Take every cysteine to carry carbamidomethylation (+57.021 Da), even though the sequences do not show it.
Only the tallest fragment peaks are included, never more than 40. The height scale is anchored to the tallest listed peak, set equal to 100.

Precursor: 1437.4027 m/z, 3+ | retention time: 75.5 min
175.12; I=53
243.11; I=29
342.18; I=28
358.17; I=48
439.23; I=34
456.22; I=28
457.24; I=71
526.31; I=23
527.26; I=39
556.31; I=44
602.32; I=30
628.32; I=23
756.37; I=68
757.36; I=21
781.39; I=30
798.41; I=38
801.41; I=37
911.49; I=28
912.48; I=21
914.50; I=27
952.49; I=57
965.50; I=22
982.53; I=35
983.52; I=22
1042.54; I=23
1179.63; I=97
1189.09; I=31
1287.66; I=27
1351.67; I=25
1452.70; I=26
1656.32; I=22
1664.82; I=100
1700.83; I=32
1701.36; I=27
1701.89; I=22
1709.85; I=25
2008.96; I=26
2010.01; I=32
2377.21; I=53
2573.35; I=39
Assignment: VSAQAVNQIAPPFNATQPVPATVWIQETGDHQLAQAQLDR, 90%
PTMs: none
Precursor mass error: -0.4 ppm
Cleavages seen: 17 of 39
Protein match: Lipoarabinomannan carrier protein LprG (lprG, P9WK45)
Taxon: Mycobacterium tuberculosis
Order not shown by the fragments: V1-A5, N7-Q8, P11-Q17, P18-V19, P20-V23, W24-I25, Q26-E27, G29-D30, A34-Q35, A36-D39
Peak labels: 175.12 [y1], 342.18 [internal-PPF], 358.17 [internal-SAQA], 439.23 [b5-H2O], 456.22 [internal-PPFN], 457.24 [b5], 527.26 [internal-PPFNA], 556.31 [b6], 602.32 [y5], 781.39 [b8-NH3], 798.41 [b8], 801.41 [y7], 911.49 [b9], 914.50 [y8], 965.50 [b10-NH3], 982.53 [b10], 1042.54 [y9], 1179.63 [y10], 1189.09 [y21 2+], 1351.67 [y12], 1452.70 [y13], 1656.32 [y30-NH3 2+], 1664.82 [y30 2+], 1709.85 [y15], 2008.96 [y17], 2377.21 [y21], 2573.35 [y23]

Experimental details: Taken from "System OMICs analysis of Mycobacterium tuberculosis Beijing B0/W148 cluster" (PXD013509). Taxon: Mycobacterium tuberculosis. Digestion of the proteins employed trypsin. Data were collected on Q Exactive.